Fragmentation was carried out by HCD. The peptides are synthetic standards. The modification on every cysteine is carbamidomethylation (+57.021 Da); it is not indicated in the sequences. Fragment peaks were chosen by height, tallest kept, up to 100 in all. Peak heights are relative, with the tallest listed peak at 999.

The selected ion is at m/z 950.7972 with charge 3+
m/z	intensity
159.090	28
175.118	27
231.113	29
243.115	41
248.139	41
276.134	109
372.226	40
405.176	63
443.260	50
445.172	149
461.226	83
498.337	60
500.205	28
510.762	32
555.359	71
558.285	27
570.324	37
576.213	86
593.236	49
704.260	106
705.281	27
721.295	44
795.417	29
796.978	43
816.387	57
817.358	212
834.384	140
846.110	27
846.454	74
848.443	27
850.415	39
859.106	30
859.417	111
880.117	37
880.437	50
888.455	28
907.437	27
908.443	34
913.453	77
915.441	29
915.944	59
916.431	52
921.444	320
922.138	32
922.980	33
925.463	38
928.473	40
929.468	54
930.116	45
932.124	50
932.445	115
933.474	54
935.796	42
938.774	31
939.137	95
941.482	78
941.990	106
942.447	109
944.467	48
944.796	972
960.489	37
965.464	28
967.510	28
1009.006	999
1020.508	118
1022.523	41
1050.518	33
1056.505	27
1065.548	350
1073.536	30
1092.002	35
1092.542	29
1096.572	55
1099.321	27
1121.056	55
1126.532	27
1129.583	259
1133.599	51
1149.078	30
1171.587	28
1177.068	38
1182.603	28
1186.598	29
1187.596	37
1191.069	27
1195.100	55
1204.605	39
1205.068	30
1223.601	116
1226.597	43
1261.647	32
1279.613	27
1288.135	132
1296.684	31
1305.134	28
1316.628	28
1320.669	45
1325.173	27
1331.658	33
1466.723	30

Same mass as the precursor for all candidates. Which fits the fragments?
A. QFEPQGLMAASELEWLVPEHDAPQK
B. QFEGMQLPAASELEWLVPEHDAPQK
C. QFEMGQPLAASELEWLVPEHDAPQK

The answer is B. How many b and y ions does each candidate match? 13 for A, 20 for B and 17 for C.

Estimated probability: 99%
Ions assigned: immonium W at 159.090; a2+ at 248.139; b2+ at 276.134; y3+ at 372.226; b3+ at 405.176; y4+ at 443.260; b4-NH3+ at 445.172; y8++ at 461.226; y9++ at 510.762; y5+ at 558.285; b5-NH3+ at 576.213; b5+ at 593.236; b6-NH3+ at 704.260; b6+ at 721.295; b7-H2O+ at 816.387; b7-NH3+ at 817.358; b7+ at 834.384; y15-H2O++ at 880.437; y16-H2O++ at 915.944; y16-NH3++ at 916.431; y8+ at 921.444; prec-H2O+++ at 944.796; y17++ at 960.489; y18++ at 1009.006; y9+ at 1020.508; y19++ at 1065.548; y20-NH3++ at 1121.056; y20++ at 1129.583; y10+ at 1133.599; y21-NH3++ at 1186.598; y21++ at 1195.100; y22++ at 1223.601; b23-H2O++ at 1279.613; y23++ at 1288.135